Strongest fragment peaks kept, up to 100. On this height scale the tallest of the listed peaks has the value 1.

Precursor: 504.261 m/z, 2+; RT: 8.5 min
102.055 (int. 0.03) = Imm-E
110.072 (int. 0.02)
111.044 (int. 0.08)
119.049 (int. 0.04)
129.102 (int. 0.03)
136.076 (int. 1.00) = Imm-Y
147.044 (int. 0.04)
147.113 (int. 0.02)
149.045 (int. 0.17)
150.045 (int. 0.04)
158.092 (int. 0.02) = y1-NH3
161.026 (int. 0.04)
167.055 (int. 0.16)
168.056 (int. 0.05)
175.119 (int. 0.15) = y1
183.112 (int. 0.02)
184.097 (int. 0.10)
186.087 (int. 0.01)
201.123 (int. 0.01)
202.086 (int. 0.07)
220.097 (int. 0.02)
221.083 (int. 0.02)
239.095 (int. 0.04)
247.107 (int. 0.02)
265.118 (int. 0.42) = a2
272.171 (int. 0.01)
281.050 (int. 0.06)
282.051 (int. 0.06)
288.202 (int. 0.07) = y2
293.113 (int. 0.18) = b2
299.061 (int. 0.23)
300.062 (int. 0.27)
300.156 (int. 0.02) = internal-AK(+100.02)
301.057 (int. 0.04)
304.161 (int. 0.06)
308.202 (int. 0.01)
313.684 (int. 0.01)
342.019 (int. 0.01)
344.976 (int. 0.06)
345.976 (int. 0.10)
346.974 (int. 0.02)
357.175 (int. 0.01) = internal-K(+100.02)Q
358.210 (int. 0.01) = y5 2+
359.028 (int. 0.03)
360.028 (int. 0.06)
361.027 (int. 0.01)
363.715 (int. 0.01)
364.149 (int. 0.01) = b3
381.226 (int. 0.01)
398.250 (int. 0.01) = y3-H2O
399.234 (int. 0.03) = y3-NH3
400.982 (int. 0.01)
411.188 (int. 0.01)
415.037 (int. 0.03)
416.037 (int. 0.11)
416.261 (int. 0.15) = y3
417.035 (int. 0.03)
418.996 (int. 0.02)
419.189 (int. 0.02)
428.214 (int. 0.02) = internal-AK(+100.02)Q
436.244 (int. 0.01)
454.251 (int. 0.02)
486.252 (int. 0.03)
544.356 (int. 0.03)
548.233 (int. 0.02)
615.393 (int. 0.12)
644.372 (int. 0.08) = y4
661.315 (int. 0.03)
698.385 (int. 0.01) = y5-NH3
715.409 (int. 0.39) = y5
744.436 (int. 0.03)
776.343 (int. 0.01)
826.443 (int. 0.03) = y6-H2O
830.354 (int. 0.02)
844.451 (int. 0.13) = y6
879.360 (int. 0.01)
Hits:
* YEAK(+100.02)QLR (almost certain)
Molecular formula: C44H70N12O15
Intensity explained: 52%
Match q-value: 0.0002
From protein: Isoleucine--tRNA ligase, mitochondrial (Iars2, Q8BIJ6)
Position in protein: 219-225
Species: Mus musculus
Order taken from the database: none

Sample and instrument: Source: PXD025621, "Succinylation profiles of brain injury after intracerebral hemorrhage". Origin (species): Mus musculus. Conditions of this sample: strain: C57BL/6; material: brain tissue; treatment: sham (saline injection); time: 3 days after surgery; extract: succinyllysine-enriched peptides. The protease used was trypsin. How were the spectra acquired? On Q Exactive HF, using HCD.